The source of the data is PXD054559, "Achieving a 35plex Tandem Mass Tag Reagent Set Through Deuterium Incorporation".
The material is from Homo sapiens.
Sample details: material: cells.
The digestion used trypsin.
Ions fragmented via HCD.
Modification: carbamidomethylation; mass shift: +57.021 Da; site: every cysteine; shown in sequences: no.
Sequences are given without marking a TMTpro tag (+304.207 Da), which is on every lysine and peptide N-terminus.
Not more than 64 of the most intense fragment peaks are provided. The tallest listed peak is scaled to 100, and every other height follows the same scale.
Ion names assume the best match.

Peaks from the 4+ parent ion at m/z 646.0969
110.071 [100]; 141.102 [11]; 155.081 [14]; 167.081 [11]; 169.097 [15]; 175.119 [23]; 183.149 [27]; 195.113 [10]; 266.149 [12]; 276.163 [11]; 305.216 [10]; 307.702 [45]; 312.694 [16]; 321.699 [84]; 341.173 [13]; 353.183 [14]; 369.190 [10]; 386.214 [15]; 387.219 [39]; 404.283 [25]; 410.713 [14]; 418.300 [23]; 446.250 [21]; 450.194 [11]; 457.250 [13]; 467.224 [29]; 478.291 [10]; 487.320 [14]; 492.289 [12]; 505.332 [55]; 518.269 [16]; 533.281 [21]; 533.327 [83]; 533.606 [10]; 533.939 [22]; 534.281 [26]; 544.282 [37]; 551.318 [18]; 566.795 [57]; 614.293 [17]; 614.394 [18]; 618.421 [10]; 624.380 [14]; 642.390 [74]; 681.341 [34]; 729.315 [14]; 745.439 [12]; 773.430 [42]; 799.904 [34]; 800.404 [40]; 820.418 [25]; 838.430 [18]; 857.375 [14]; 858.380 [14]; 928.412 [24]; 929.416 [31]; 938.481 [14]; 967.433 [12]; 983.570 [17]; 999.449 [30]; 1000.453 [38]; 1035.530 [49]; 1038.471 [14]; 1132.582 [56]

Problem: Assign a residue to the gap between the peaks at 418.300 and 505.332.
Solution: Gap: 87.032 | Match: serine (S) | Residue mass: 87.032

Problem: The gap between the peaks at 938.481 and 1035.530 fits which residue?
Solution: The step is 97.049; proline (P) has residue mass 97.053 and matches it.

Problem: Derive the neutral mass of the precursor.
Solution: 2580.358 Da [(m/z − 1.00728) × 4].

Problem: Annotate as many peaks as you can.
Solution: 175.119 = y1, 386.214 = y3, 457.250 = y4, 544.282 = y5, 681.341 = y6, 341.173 = y6²⁺, 938.481 = y9, 1035.530 = y10, 518.269 = y10²⁺, 1132.582 = y11, 566.795 = y11²⁺, 799.904 = y16²⁺, 533.606 = y16³⁺, 418.300 = b1, 505.332 = b2, 642.390 = b3, 321.699 = b3²⁺, 773.430 = b4, 387.219 = b4²⁺, 983.570 = b6, 492.289 = b6²⁺, 369.190 = y3-NH3, 487.320 = b2-H2O, 624.380 = b3-H2O, 312.694 = b3-H2O²⁺, 614.394 = a3, 745.439 = a4, 141.102 = int PA-CO, 155.081 = int PG, 169.097 = int PA, 195.113 = int PP, 266.149 = int PPA, 353.183 = int PPAS, 467.224 = int PPASN, 110.071 = H immonium, 305.216 = whole tag, 800.404 = y16²⁺+i

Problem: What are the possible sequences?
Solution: LSHMPLPPASNPPGTVHSAPNR (confidence 0.99)

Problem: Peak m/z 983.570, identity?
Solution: The peak at m/z 983.570 comes from b6, that is, the first 6 residues (LSHMPL), charge 1+.

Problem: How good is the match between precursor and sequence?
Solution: A theoretical m/z of 646.0962 puts the error at +1.1 ppm.

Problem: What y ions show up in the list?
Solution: y1, y3, y4, y5, y6, y9, y10, y11 and y16.